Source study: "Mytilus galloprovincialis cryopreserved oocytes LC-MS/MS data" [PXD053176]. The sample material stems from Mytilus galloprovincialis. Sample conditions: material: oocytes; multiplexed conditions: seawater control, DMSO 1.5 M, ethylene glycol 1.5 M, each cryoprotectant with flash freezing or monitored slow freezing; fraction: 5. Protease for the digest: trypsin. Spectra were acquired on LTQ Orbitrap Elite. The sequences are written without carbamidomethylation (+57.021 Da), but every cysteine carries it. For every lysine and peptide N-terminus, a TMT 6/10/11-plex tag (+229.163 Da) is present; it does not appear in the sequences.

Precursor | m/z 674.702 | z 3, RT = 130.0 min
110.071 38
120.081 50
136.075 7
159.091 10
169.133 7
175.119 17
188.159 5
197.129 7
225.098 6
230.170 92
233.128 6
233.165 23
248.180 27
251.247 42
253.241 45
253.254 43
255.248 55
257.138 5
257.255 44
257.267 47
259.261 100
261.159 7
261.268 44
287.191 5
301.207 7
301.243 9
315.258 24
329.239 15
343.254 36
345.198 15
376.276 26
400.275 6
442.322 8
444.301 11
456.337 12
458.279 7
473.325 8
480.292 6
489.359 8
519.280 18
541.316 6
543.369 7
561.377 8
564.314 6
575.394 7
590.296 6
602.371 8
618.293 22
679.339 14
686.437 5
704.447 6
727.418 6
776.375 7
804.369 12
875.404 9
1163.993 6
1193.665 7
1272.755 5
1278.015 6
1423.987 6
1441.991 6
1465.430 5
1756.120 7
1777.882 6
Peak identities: 376.276 -> y(1); 489.359 -> y(2); 704.447 -> y(4); 345.198 -> b(1); 618.293 -> b(4); 804.369 -> b(5); 875.404 -> b(6); 287.191 -> y(3)-17^2+; 686.437 -> y(4)-18; 590.296 -> a(4); 776.375 -> a(5); 159.091 -> immonium W; 230.170 -> intact tag
Best match: DGSEWATTQLNTLK (high, 90%)
Mods: only the fixed ones | Chemical formula: C83[13C]8H146N20[15N]2O29 | Calculated monoisotopic mass: 2021.0835 Da | Matched intensity: 20% | Bonds covered: 7 of 13 | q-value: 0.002 | Organism: Mytilus galloprovincialis | Observed mass: 2021.084 Da